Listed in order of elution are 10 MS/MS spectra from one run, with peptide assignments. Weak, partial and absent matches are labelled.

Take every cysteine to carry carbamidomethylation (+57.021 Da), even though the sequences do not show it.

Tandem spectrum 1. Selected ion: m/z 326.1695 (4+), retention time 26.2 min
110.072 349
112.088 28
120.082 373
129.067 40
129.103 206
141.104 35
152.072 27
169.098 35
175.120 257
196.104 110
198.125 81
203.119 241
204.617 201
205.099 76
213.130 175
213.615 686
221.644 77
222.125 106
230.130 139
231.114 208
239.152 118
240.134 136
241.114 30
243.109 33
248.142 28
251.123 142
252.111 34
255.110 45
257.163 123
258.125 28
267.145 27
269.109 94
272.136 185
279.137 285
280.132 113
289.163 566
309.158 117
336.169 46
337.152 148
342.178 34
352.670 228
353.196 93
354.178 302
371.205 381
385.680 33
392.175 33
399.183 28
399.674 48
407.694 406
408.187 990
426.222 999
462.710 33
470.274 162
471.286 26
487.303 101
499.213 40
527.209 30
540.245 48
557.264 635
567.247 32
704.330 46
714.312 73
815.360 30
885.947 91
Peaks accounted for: {"y1": 175.120, "y2": 289.163, "y3": 426.222, "y3++": 213.615, "y4": 557.264, "y4++": 279.137, "y5": 704.330, "y5++": 352.670, "b2": 257.163, "b3": 371.205, "b4": 470.274, "y2-NH3": 272.136, "y3-NH3++": 205.099, "y6-NH3": 815.360, "y6-NH3++": 408.187, "b2-H2O": 239.152, "b2-NH3": 240.134, "b3-H2O": 353.196, "b3-NH3": 354.178, "int. MH-CO": 241.114, "int. QN": 243.109, "int. HN": 252.111, "int. MH": 269.109, "int. QNV": 342.178, "imm(H)": 110.072, "imm(R-NH3)": 112.088, "imm(F)": 120.082}
Ranked matches:
1. KQNVQFMHNR: high, 99%
Formula: C55H88N20O15S | Backbone bonds with an ion: 8 of 9 | Source protein: Ubiquitin carboxyl-terminal hydrolase 9X (USP9X, Q93008)

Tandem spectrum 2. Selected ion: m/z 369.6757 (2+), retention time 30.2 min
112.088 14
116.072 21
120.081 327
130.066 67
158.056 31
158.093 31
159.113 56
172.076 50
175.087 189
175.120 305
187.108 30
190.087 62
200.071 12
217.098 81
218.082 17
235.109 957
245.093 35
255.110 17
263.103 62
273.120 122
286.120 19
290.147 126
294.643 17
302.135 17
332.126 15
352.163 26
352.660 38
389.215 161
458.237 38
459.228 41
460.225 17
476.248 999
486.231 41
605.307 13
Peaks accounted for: {"y1": 175.120, "y2": 290.147, "y3": 389.215, "y4": 476.248, "b2": 263.103, "y1-NH3": 158.093, "y2-NH3": 273.120, "y4-H2O": 458.237, "y5-H2O": 605.307, "b2-H2O": 245.093, "b3-H2O": 332.126, "a2": 235.109, "int. SV-CO": 159.113, "int. SV": 187.108, "int. SVD": 302.135, "imm(R-NH3)": 112.088, "imm(F)": 120.081}
Ranked matches:
1. DFSVDR: fairly high, 95%
Formula: C31H47N9O12 | Backbone bonds with an ion: 4 of 5 | Source protein: Retrotransposon-derived protein PEG10 (PEG10, Q86TG7)

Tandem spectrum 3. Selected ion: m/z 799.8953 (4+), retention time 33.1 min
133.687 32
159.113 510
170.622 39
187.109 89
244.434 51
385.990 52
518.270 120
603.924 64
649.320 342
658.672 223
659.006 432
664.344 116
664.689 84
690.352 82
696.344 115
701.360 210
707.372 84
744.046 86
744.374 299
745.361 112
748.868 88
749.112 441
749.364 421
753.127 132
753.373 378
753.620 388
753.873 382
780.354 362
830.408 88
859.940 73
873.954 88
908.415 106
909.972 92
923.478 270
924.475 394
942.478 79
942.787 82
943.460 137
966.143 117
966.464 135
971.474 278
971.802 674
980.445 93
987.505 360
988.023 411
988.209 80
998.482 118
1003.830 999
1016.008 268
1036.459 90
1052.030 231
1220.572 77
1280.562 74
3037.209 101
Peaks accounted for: {"y4": 518.270, "y5": 649.320, "y6": 780.354, "y7": 908.415, "y8": 1036.459, "y25+++": 971.474, "y26+++": 1003.830, "y26++++": 753.127, "b2": 187.109, "b9": 923.478, "y16-H2O++": 942.478, "a2": 159.113, "y26++++ 13C": 753.373, "y26++++ 13C2": 753.620, "y26++++ 13C3": 753.873, "b9 13C": 924.475, "y25+++ 13C": 971.802}
Ranked matches:
1. SVPSGNRPQQDQQGRPLSVQQQMMQQSR selected as M+1: medium, 80%

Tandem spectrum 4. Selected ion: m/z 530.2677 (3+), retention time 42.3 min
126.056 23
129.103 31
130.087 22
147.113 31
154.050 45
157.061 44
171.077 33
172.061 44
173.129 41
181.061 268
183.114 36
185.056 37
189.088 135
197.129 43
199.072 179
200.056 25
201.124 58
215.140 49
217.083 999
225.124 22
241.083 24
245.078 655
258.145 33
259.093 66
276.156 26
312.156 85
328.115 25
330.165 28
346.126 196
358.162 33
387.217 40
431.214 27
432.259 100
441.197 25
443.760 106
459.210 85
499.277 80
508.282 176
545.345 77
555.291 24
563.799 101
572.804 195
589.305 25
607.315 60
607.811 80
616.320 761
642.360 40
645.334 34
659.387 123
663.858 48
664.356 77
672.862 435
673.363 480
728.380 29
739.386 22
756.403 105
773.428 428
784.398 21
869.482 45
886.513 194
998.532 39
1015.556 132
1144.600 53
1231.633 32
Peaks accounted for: {"y1": 147.113, "y2": 276.156, "y3": 432.259, "y4": 545.345, "y5": 659.387, "y6": 773.428, "y6++": 387.217, "y7": 886.513, "y7++": 443.760, "y8": 1015.556, "y8++": 508.282, "y9": 1144.600, "y9++": 572.804, "y10": 1231.633, "y10++": 616.320, "y11++": 672.862, "b2": 245.078, "b3": 358.162, "y1-H2O": 129.103, "y1-NH3": 130.087, "y2-H2O": 258.145, "y5-NH3": 642.360, "y6-NH3": 756.403, "y7-NH3": 869.482, "y8-NH3": 998.532, "y8-H2O++": 499.277, "y9-H2O++": 563.799, "y10-H2O++": 607.315, "y10-NH3++": 607.811, "y11-H2O++": 663.858, "y12-H2O++": 728.380, "a2": 217.083, "a3": 330.165, "int. LS-CO": 173.129, "int. LS-H2O": 183.114, "int. LS": 201.124, "int. EE-H2O": 241.083, "int. EE": 259.093, "int. SEE-H2O": 328.115, "int. SEE": 346.126, "int. ELSE": 459.210, "y11-H2O++ 13C": 664.356, "y11++ 13C": 673.363}
Ranked matches:
1. DELSEEINNLREK: high, 99%
Formula: C65H109N19O27 | Backbone bonds with an ion: 11 of 12 | Source protein: Retrotransposon-derived protein PEG10 (PEG10, Q86TG7)

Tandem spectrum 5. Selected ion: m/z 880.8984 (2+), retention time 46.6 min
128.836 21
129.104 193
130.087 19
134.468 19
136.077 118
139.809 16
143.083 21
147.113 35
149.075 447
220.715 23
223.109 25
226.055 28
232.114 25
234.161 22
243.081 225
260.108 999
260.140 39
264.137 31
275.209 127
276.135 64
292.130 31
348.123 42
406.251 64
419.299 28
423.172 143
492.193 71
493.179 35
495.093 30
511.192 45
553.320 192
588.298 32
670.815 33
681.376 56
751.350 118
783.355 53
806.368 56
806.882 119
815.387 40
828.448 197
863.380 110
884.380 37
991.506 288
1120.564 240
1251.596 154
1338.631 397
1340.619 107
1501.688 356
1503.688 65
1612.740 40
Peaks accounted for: {"y1": 147.113, "y2": 275.209, "y3": 406.251, "y4": 553.320, "y5": 681.376, "y6": 828.448, "y7": 991.506, "y8": 1120.564, "y9": 1251.596, "y10": 1338.631, "y11": 1501.688, "y11++": 751.350, "y12++": 815.387, "b2": 260.108, "b3": 423.172, "y1-H2O": 129.104, "y1-NH3": 130.087, "y12-NH3": 1612.740, "y12-H2O++": 806.368, "b2-NH3": 243.081, "b4-H2O": 492.193, "b4-NH3": 493.179, "a2": 232.114, "int. QY-CO": 264.137, "int. FQ": 276.135, "int. QY": 292.130, "int. SME": 348.123, "int. YSME": 511.192, "imm(Y)": 136.077}
Ranked matches:
1. MQYSMEYFQFMKK: high, 99%
Formula: C81H117N17O21S3 | Backbone bonds with an ion: 12 of 12 | Source protein: Ubiquitin carboxyl-terminal hydrolase 9X (USP9X, Q93008)

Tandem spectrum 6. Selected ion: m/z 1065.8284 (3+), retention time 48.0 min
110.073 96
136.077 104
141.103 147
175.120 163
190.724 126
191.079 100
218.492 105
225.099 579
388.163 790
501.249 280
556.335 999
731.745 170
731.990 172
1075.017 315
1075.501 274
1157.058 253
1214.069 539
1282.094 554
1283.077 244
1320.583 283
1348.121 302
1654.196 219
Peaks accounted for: {"y1": 175.120, "y4": 556.335, "y17++": 1075.017, "y20++": 1282.094, "b2": 225.099, "b3": 388.163, "b4": 501.249, "imm(H)": 110.073, "imm(Y)": 136.077}
Ranked matches:
1. SHYLMHNYPAFMMEMKHVFEDPQRR selected as M+1: fairly high, 90%
Formula: C142H208N40O37S4 | Backbone bonds with an ion: 7 of 24 | Source protein: Retrotransposon-derived protein PEG10 (PEG10, Q86TG7)

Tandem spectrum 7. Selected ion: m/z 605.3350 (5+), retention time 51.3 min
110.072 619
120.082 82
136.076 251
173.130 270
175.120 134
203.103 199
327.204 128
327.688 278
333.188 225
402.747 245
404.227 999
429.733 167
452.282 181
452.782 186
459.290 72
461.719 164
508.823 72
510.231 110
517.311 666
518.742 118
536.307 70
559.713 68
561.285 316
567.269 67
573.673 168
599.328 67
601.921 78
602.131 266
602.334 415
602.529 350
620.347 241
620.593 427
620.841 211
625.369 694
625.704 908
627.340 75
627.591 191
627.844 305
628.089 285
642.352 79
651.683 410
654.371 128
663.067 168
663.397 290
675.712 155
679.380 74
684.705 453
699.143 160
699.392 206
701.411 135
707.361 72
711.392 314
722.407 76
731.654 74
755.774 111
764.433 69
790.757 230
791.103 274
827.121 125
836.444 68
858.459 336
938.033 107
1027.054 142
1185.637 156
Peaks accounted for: {"y1": 175.120, "y3": 333.188, "y4": 404.227, "y5": 517.311, "y6": 654.371, "y6++": 327.688, "y7": 711.392, "y8": 858.459, "y8++": 429.733, "y17+++": 625.369, "y18+++": 663.067, "y23^5": 536.307, "b7++": 461.719, "b8++": 518.742, "b16+++": 651.683, "b17+++": 684.705, "b18+++": 722.407, "b8-NH3++": 510.231, "a2": 203.103, "precursor-NH3^5": 601.921, "imm(H)": 110.072, "imm(F)": 120.082, "imm(Y)": 136.076, "y17+++ 13C": 625.704, "y18+++ 13C": 663.397}
Ranked matches:
1. TEDRKEYNIGVLRHLQVIFGHLAASR: fairly high, 90%
Formula: C134H216N42O38 | Backbone bonds with an ion: 13 of 25 | Source protein: Ubiquitin carboxyl-terminal hydrolase 9X (USP9X, Q93008)

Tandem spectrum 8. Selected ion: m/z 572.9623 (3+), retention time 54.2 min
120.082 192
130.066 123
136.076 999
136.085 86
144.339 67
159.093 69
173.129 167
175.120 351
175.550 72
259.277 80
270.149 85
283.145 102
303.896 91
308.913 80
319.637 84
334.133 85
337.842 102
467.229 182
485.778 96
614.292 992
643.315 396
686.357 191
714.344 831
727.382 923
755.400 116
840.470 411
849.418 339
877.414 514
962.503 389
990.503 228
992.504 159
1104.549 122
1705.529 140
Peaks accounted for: {"y1": 175.120, "y3": 467.229, "y4": 614.292, "y5": 727.382, "y6": 840.470, "b4": 643.315, "b5": 714.344, "b6": 877.414, "b7": 990.503, "a5": 686.357, "a6": 849.418, "a7": 962.503, "imm(F)": 120.082, "imm(Y)": 136.076, "imm(W)": 159.093}
Ranked matches:
1. RWWNAYILFYER: high, 99%
Formula: C85H113N21O18 | Backbone bonds with an ion: 7 of 11 | Source protein: Ubiquitin carboxyl-terminal hydrolase 9X (USP9X, Q93008)

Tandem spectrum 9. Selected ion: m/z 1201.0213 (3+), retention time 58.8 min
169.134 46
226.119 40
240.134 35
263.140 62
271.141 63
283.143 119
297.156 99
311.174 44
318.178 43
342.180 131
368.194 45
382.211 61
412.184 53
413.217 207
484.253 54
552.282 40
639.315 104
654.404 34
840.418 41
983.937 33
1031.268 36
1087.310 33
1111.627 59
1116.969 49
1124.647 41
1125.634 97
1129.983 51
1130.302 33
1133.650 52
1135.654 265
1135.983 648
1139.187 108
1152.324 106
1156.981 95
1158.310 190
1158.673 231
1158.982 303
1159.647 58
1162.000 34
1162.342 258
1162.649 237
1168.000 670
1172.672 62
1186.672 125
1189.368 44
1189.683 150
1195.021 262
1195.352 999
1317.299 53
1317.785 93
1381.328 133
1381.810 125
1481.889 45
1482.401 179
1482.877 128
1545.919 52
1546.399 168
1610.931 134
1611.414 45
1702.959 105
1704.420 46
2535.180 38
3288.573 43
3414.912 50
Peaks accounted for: {"y3": 318.178, "y5": 552.282, "y6": 639.315, "y19++": 1139.187, "y22++": 1317.299, "y23++": 1381.328, "y26++": 1545.919, "y29++": 1702.959, "y29+++": 1135.654, "y30+++": 1168.000, "b4": 382.211, "b8": 840.418, "b25++": 1481.889, "y7-NH3++": 368.194, "a2": 169.134, "precursor-H2O+++": 1195.021, "precursor-NH3+++": 1195.352, "int. PGQ": 283.143, "int. PGQE": 412.184, "y29+++ 13C": 1135.983}
Ranked matches:
1. VPGQEETVKNLEIFRLKMILRLLQISSFNGK: fairly high, 90%
Formula: C163H274N44O45S | Backbone bonds with an ion: 10 of 30 | Source protein: Ubiquitin carboxyl-terminal hydrolase 9X (USP9X, Q93008)

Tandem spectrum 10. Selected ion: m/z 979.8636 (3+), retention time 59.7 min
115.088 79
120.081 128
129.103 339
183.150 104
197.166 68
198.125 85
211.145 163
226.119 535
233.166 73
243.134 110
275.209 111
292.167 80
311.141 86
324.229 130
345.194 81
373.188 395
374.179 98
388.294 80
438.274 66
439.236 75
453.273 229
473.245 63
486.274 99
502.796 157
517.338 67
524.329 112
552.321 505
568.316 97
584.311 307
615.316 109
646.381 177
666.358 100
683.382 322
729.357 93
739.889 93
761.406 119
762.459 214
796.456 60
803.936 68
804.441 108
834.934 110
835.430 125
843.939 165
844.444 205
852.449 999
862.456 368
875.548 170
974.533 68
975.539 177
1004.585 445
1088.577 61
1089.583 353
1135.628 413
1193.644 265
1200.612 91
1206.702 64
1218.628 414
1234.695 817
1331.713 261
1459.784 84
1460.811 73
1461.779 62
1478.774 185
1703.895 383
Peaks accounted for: {"y2": 275.209, "y3": 388.294, "y4": 517.338, "y5": 646.381, "y6": 761.406, "y7": 862.456, "y8": 975.539, "y9": 1089.583, "y10": 1218.628, "y11": 1331.713, "y11++": 666.358, "y12": 1478.774, "y12++": 739.889, "y14": 1703.895, "y14++": 852.449, "y18++": 1088.577, "y20++": 1193.644, "b2": 292.167, "b3": 439.236, "b4": 552.321, "b6": 762.459, "b7": 875.548, "b7++": 438.274, "b8": 1004.585, "b8++": 502.796, "b9": 1135.628, "b9++": 568.316, "b10": 1234.695, "b13++": 803.936, "y1-H2O": 129.103, "y7-H2O": 844.444, "y10-H2O": 1200.612, "y14-NH3++": 843.939, "a4": 524.329, "a10": 1206.702, "int. LP-CO": 183.150, "int. PQ-CO": 198.125, "int. LP": 211.145, "int. PQ": 226.119, "int. IE": 243.134, "int. YF": 311.141, "int. LPI": 324.229, "int. PQF": 373.188, "int. IEM": 374.179, "int. PIIE": 453.273, "int. IEMV": 473.245, "int. PQFL": 486.274, "int. PIIEM": 584.311, "int. PQFLE": 615.316, "int. PIIEMV": 683.382, "int. PQFLEN": 729.357, "imm(F)": 120.081, "b13++ 13C": 804.441}
Ranked matches:
1. KYFLPIIEMVPQFLENLTDEELKK: high, 99%
Formula: C138H217N29O39S | Backbone bonds with an ion: 19 of 23 | Source protein: Ubiquitin carboxyl-terminal hydrolase 9X (USP9X, Q93008)

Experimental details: Organism: Homo sapiens. Digestion enzyme: trypsin. These are HCD spectra.